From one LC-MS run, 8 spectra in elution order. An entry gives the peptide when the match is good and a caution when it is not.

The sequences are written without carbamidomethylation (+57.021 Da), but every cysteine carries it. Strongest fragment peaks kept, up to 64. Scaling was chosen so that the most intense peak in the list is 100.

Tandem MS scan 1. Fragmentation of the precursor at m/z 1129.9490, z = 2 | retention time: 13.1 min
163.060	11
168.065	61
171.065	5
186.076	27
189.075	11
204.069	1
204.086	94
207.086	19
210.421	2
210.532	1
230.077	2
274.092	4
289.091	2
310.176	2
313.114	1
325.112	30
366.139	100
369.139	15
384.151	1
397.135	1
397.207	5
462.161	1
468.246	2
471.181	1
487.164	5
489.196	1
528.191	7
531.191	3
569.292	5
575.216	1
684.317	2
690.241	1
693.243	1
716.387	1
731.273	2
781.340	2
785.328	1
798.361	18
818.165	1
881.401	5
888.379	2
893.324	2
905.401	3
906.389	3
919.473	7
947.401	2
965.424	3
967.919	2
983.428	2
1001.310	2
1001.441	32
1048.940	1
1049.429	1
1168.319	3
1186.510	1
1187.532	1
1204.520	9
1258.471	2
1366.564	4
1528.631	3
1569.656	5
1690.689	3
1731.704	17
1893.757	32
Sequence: N[+1460.5288]DTASYK 0.90
Elemental formula: C89H143N13O54
What each peak is: 168.07 ox HexNAc-2H2O; 186.08 ox HexNAc-H2O; 204.09 ox HexNAc; 230.08 b2+; 310.18 y2+; 313.11 b3-H2O+; 366.14 ox HexHexNAc; 384.15 b4-H2O+; 397.21 y3+; 468.25 y4+; 471.18 b5-H2O+; 489.20 b5+; 528.19 ox Hex2HexNAc; 569.29 y5+; 684.32 y6+; 798.36 Y0+; 1001.44 Y1+; 1204.52 Y2+; 1366.56 Y3+; 1528.63 Y4+; 1690.69 Y5+

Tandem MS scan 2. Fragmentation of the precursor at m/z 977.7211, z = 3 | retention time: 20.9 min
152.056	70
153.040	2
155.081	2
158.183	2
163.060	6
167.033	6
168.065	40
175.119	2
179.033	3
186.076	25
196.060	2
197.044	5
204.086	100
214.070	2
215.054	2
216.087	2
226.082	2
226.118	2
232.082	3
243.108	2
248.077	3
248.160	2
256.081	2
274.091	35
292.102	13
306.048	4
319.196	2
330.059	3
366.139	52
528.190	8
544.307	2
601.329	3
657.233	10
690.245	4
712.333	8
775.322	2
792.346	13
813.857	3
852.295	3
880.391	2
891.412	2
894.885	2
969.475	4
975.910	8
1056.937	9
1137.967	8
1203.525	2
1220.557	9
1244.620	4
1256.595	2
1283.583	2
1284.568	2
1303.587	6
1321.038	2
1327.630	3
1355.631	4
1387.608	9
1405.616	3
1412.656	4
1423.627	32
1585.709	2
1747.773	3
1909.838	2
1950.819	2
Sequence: N[+1710.5977]QSVPLSCCR 0.90
Elemental formula: C112H187N21O65S2
What each peak is: 168.07 ox HexNAc-2H2O; 175.12 y1+; 186.08 ox HexNAc-H2O; 204.09 ox HexNAc; 226.08 b2-NH3+; 243.11 b2+; 274.09 ox NeuAc-H2O; 292.10 ox NeuAc; 366.14 ox HexHexNAc; 528.19 ox Hex2HexNAc; 657.23 ox HexHexNAcNeuAc; 775.32 y6-NH3+; 792.35 y6+; 813.86 Y2++; 891.41 y7+; 894.89 Y3++; 975.91 Y4++; 1056.94 Y5++; 1220.56 Y0+; 1423.63 Y1+; 1950.82 Y4+

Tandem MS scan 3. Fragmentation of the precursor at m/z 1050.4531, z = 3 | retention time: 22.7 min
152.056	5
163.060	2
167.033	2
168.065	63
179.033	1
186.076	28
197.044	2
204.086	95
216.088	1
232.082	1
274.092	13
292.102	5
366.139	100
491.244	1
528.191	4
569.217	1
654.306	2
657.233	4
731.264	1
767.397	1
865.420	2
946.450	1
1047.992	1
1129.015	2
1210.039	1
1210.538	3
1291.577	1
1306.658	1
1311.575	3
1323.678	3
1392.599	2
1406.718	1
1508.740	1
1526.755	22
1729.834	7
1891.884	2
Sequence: IVNETLYENTK, glycosylated (about 1826 Da of glycan, composition uncertain) 0.90
What each peak is: 168.07 ox HexNAc-2H2O; 186.08 ox HexNAc-H2O; 204.09 ox HexNAc; 366.14 ox HexHexNAc; 491.24 y4+; 528.19 ox Hex2HexNAc; 654.31 y5+; 767.40 y6+; 865.42 Y2++; 946.45 Y3++; 1323.68 Y0+; 1526.76 Y1+; 1729.83 Y2+; 1891.88 Y3+

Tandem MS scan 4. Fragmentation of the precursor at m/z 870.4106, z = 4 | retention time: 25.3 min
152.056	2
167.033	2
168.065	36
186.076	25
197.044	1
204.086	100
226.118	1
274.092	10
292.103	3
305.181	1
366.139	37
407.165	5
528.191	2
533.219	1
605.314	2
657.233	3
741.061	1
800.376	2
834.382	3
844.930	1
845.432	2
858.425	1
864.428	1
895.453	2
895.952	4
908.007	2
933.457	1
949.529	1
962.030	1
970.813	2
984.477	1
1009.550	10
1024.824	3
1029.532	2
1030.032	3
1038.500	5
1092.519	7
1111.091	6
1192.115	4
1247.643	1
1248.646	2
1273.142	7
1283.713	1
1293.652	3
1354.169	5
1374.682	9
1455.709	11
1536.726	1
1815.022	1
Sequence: no peptide assigned

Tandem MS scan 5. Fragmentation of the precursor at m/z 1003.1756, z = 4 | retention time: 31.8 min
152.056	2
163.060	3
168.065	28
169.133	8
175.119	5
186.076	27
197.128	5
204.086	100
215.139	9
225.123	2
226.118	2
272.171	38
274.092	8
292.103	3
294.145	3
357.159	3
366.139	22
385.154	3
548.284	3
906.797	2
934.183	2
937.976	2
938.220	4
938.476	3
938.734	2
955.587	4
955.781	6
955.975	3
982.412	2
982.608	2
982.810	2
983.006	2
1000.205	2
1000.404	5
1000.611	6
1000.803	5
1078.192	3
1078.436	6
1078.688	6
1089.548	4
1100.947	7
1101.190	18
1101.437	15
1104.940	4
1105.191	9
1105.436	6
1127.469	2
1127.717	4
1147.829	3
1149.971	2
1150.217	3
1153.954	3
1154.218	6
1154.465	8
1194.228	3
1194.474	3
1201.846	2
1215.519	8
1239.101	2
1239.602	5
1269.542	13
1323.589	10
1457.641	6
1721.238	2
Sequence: unassigned

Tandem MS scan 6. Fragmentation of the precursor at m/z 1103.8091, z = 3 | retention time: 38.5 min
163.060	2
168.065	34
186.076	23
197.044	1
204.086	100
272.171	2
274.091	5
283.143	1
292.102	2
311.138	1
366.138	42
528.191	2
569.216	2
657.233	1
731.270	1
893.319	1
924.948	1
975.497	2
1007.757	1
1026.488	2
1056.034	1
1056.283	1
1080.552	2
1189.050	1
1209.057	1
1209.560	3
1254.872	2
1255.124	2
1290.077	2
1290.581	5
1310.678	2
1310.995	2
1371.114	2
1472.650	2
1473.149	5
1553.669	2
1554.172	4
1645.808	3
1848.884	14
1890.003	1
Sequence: unidentified

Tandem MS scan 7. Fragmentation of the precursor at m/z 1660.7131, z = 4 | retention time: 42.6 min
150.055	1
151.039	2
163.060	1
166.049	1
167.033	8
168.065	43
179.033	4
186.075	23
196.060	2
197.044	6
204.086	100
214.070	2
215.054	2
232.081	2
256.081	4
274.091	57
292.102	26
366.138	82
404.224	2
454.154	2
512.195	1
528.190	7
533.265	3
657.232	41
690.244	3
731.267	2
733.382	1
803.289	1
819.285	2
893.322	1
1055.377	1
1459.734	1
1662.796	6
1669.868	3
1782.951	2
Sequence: no peptide assigned

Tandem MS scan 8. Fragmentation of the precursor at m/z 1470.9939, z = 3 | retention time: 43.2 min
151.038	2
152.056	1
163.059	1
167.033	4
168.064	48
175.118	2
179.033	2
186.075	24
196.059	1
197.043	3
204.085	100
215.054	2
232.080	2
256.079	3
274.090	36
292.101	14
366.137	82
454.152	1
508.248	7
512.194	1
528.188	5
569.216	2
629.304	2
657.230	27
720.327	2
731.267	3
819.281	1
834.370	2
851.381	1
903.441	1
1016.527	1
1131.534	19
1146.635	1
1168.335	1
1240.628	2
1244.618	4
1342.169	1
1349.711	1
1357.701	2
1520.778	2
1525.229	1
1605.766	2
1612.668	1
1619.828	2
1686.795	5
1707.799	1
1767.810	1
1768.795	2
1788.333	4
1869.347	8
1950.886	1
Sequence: LLNTTDVYLLPSLNPDGFER plus an N-glycan near 2134 Da; its composition is open 0.90
What each peak is: 168.06 ox HexNAc-2H2O; 175.12 y1+; 186.08 ox HexNAc-H2O; 204.09 ox HexNAc; 366.14 ox HexHexNAc; 508.25 y4+; 512.19 ox HexHexNAcFuc; 528.19 ox Hex2HexNAc; 720.33 y6+; 834.37 y7+; 903.44 b8-NH3+; 1016.53 b9-NH3+; 1131.53 y10+; 1146.64 b10+; 1240.63 Y1++; 1244.62 y11+; 1342.17 Y2++; 1357.70 y12+; 1619.83 y14+

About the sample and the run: Tissue samples come in paired C and N pieces from nine donors (G2–G10), possibly cancer and adjacent normal tissue. Plasma and RB samples were processed in triplicate with additional pretreatment variants (SMSC, RPR). Enzyme: trypsin. Fragmentation = HCD.